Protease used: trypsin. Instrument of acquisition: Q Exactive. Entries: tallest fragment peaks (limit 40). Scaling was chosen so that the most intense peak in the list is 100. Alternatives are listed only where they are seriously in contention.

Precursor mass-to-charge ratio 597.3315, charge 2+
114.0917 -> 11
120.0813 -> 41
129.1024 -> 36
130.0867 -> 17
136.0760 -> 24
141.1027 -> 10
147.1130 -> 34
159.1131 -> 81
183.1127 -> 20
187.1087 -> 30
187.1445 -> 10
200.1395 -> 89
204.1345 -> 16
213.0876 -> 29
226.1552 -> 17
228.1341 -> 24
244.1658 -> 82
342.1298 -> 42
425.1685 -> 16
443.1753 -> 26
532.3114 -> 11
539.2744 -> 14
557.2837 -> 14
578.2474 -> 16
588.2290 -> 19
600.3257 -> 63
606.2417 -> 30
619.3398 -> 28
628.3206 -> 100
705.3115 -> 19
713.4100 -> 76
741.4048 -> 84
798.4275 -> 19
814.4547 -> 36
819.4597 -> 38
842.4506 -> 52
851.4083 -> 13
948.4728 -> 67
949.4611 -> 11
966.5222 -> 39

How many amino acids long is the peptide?
11 residues long.

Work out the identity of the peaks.
147.1130 → y1 +K
532.3114 → y5
619.3398 → y6 +S
819.4597 → y8 +SI
966.5222 → y9 +F
228.1341 → b2 +NL
129.1024 → y1-H2O
130.0867 → y1-NH3
200.1395 → a2
120.0813 → immonium F

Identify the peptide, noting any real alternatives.
NLFSISSGQLK, 99%

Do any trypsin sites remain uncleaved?
No missed cleavages.